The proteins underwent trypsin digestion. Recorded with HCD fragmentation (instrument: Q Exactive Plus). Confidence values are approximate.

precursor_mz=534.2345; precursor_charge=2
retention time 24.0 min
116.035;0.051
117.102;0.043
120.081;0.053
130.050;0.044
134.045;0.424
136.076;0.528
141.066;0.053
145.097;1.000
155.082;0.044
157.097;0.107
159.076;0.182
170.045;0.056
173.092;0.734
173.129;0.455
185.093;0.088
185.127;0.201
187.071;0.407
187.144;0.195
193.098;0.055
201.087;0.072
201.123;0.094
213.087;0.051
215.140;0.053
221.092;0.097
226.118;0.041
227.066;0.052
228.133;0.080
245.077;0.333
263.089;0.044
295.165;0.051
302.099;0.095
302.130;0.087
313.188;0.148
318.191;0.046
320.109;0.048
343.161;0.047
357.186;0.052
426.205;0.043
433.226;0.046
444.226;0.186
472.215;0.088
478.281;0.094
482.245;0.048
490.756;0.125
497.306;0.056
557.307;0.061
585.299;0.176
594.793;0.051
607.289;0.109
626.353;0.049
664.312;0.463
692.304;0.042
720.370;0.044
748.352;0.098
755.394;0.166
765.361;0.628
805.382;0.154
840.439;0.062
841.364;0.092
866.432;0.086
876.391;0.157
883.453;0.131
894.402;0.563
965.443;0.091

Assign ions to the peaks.
116.035 -> y1-H2O, 134.045 -> y1, 136.076 -> Imm-Y, 245.077 -> y2-H2O, 263.089 -> y2, 302.099 -> y3-H2O, 320.109 -> y3, 343.161 -> internal NDI, 357.186 -> b2, 444.226 -> a3, 472.215 -> b3, 557.307 -> a4, 585.299 -> b4, 720.370 -> a5, 748.352 -> b5, 805.382 -> b6

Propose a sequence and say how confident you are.
K(gg)NDIYGED - secure

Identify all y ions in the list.
y1, y2 and y3.

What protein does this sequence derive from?
Rab GDP dissociation inhibitor beta (GDI2, P50395), residues 438 to 445.

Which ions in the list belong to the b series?
b2, b3, b4, b5 and b6.

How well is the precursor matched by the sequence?
Expected m/z 534.2356; deviation -2.1 ppm.